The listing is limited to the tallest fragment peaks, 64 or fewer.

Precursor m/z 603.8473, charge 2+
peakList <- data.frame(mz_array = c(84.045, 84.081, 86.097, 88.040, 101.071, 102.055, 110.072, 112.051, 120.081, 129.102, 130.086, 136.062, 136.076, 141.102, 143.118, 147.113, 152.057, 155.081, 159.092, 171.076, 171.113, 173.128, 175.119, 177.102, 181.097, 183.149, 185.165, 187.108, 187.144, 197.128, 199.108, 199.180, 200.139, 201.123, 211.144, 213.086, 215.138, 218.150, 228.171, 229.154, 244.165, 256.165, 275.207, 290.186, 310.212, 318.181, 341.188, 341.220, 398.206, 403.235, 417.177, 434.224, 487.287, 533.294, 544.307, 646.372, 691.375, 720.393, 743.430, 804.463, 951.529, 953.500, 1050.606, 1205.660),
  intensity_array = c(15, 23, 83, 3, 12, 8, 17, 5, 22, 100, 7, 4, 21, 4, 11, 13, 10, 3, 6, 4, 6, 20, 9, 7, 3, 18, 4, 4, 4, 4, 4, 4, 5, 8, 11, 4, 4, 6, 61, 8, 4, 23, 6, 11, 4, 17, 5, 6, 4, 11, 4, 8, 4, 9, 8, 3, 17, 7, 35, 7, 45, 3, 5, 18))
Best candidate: (+57.02)-VVFIFGPDKK - 85%; or something else - 15%
Elemental formula: C59H91N13O14 | Mass error: -0.7 ppm | Backbone bonds with an ion: 8 of 9 | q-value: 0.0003 | Precursor neutral mass: 1205.680 Da | Order taken from the database: P7-D8
Assignments: 147.113 y1 | 275.207 y2 | 487.287 y4 | 544.307 y5 | 691.375 y6 | 804.463 y7 | 951.529 y8 | 1050.606 y9 | 256.165 b2 | 403.235 b3 | 130.086 y1-NH3 | 129.102 a1 | 228.171 a2 | 155.081 GP internal | 213.086 PD internal | 318.181 IFG internal | 398.206 GPDK internal | 417.177 FGPD internal | 84.081 imm(K-NH3) | 86.097 imm(L/I) | 88.040 imm(D) | 120.081 imm(F)

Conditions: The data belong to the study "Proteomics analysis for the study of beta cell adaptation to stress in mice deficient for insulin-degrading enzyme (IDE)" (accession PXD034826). Origin (species): Mus musculus. Conditions of this sample: strain: NOD; material: pancreatic islets. Peptides were produced with trypsin as the protease. Data acquired on timsTOF. Where isotope peaks gave a fragment's charge, it was converted to its singly charged m/z.